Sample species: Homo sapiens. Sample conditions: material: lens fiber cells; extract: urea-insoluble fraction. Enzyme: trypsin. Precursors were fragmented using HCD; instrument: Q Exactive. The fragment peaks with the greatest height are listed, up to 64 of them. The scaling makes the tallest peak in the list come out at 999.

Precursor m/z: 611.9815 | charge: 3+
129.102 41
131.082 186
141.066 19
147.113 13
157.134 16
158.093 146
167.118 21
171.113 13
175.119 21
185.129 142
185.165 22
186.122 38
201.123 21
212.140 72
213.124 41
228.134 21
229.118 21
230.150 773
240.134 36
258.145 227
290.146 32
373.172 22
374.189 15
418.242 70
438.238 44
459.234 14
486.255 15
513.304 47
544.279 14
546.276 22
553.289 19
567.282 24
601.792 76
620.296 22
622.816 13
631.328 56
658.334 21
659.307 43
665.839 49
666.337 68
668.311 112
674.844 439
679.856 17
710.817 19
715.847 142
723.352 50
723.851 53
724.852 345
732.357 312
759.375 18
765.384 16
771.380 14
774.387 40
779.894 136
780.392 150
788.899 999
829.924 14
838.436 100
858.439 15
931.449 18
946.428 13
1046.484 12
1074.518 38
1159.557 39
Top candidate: (cam)-TVLDSGISEVRSDRDK
Confidence in the match: good
Other candidates: none in contention
PTMs: carbamidomethylation on the N-terminus
Precursor neutral mass: 1832.923 Da
Order not shown by the fragments: G6-I7, S8-E9, V10-R11, S12-D13, R14-D15
Interpreted peaks:
129.102 41 y1-H2O
131.082 186 a1
141.066 19 unknown
147.113 13 y1
157.134 16 unknown
158.093 146 unknown
167.118 21 unknown
171.113 13 int. GI
175.119 21 unknown
185.129 142 unknown
185.165 22 unknown
186.122 38 unknown
201.123 21 int. IS
212.140 72 unknown
213.124 41 unknown
228.134 21 unknown
229.118 21 int. LD
230.150 773 a2
240.134 36 b2-H2O
258.145 227 b2
290.146 32 unknown
373.172 22 int. LDSG
374.189 15 unknown
418.242 70 y3
438.238 44 y7²⁺
459.234 14 unknown
486.255 15 b4
513.304 47 unknown
544.279 14 unknown
546.276 22 y9²⁺
553.289 19 unknown
567.282 24 unknown
601.792 76 unknown
620.296 22 y5
622.816 13 y11-NH3²⁺
631.328 56 y11²⁺
658.334 21 unknown
659.307 43 unknown
665.839 49 y12-H2O²⁺
666.337 68 y12-NH3²⁺
668.311 112 unknown
674.844 439 y12²⁺
679.856 17 unknown
710.817 19 unknown
715.847 142 unknown
723.352 50 y13-H2O²⁺
723.851 53 y13-NH3²⁺
724.852 345 unknown
732.357 312 y13²⁺
759.375 18 y6-NH3
765.384 16 unknown
771.380 14 unknown
774.387 40 unknown
779.894 136 y14-H2O²⁺
780.392 150 y14-NH3²⁺
788.899 999 y14²⁺
829.924 14 y15-NH3²⁺
838.436 100 y15²⁺
858.439 15 y7-NH3
931.449 18 unknown
946.428 13 unknown
1046.484 12 unknown
1074.518 38 y9-NH3
1159.557 39 unknown